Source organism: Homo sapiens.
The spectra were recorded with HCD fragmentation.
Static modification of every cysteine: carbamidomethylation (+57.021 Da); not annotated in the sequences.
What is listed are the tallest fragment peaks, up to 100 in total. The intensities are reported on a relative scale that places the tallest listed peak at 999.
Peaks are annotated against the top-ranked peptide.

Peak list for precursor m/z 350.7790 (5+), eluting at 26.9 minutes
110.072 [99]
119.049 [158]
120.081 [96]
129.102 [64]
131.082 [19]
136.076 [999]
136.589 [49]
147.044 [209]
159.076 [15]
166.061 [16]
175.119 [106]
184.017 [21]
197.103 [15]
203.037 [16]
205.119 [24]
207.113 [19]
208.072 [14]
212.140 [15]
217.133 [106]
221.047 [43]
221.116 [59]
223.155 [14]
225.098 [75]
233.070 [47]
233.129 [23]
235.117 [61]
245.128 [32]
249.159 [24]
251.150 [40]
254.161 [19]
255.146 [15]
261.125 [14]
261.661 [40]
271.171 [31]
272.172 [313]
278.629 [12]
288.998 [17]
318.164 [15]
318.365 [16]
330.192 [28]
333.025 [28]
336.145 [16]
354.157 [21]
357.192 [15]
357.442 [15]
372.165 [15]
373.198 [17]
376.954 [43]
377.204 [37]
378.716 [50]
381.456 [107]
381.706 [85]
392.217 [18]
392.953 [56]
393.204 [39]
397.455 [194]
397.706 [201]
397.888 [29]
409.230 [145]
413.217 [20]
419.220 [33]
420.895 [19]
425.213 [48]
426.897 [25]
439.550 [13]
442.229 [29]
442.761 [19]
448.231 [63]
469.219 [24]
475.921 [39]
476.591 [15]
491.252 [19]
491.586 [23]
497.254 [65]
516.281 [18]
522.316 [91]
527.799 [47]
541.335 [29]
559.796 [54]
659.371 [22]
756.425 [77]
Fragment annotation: imm. H at 110.072, imm. F at 120.081, imm. Y at 136.076, y2 2+ at 136.589, y1 at 175.119, internal SH-CO at 197.103, y3 2+ at 205.119, internal PF-CO at 217.133, internal HL-CO at 223.155, internal SH at 225.098, a2 at 233.129, internal PH at 235.117, internal PF at 245.128, internal HL at 251.150, y2-H2O at 254.161, y2-NH3 at 255.146, b2 at 261.125, y4 2+ at 261.661, y2 at 272.172, y13 5+ at 318.164, y13 5+ iso1 at 318.365, y5 2+ at 330.192, internal FSH-H2O at 354.157, internal FSH at 372.165, y6 2+ at 378.716, y3 at 409.230, y10 3+ at 419.220, y7 2+ at 442.761, y11 3+ at 448.231, internal PFSH at 469.219, y12 3+ at 497.254, y8 2+ at 516.281, y4 at 522.316, y9-CH4SO 2+ at 527.799, y9 2+ at 559.796, y5 at 659.371, y6 at 756.425
Peptide: YPFSHSM(ox)KPHLHPR [near certain]
Modifications: oxidation on M7 | Calculated monoisotopic mass: 1748.8569 Da | Precursor error: +1.0 ppm | Matched intensity: 60% | Protein's organism: Homo sapiens